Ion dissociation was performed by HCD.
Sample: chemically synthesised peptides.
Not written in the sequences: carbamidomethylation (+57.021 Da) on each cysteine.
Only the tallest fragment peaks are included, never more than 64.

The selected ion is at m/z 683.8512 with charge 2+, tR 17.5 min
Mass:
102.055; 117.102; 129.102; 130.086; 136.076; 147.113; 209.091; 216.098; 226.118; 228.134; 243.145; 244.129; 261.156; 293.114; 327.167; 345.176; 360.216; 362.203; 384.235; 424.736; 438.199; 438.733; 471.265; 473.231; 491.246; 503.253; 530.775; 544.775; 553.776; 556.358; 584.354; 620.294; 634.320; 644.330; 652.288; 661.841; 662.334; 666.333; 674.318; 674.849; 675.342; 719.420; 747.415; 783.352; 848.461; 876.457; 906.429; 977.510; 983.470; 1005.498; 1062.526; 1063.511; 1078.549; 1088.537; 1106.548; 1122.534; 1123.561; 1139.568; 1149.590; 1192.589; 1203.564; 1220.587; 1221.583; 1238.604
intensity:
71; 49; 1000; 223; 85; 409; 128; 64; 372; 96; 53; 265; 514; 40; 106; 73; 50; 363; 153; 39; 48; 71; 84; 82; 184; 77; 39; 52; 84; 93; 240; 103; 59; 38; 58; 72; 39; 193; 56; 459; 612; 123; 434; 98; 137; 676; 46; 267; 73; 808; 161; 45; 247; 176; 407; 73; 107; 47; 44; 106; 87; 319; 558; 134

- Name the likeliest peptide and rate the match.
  {"VQRSLYEETNK": "confident, 99%"}

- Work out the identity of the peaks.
  102.06 (Imm-E) | 129.10 (y1-H2O) | 130.09 (y1-NH3) | 136.08 (Imm-Y) | 147.11 (y1) | 216.10 (int. TN) | 228.13 (b2) | 243.15 (y2-H2O) | 244.13 (y2-NH3) | 261.16 (y2) | 293.11 (int. YE) | 345.18 (y3-NH3) | 362.20 (y3) | 384.24 (b3) | 438.73 (b7^2) | 471.27 (b4) | 473.23 (y4-H2O) | 491.25 (y4) | 503.25 (b8^2) | 544.78 (b9-H2O^2) | 553.78 (b9^2) | 556.36 (a5) | 584.35 (b5) | 620.29 (y5) | 634.32 (y10^2) | 674.85 (precursor-H2O^2) | 675.34 (precursor-NH3^2) | 719.42 (a6) | 747.42 (b6) | 783.35 (y6) | 848.46 (a7) | 876.46 (b7) | 977.51 (a8) | 983.47 (y8) | 1005.50 (b8) | 1078.55 (a9) | 1088.54 (b9-H2O) | 1106.55 (b9) | 1122.53 (y9-NH3) | 1139.57 (y9) | 1192.59 (a10) | 1203.56 (b10-NH3) | 1220.59 (b10)

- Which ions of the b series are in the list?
  b2, b3, b4, b5, b6, b7, b8, b9 and b10.

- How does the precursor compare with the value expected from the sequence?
  m/z (calc) = 683.8517; error = -0.7 ppm.

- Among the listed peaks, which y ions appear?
  y1, y2, y3, y4, y5, y6, y8, y9 and y10.

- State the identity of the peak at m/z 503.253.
  The identity of the m/z 503.253 peak is b8^2: the first 8 residues (VQRSLYEE), charge 2+.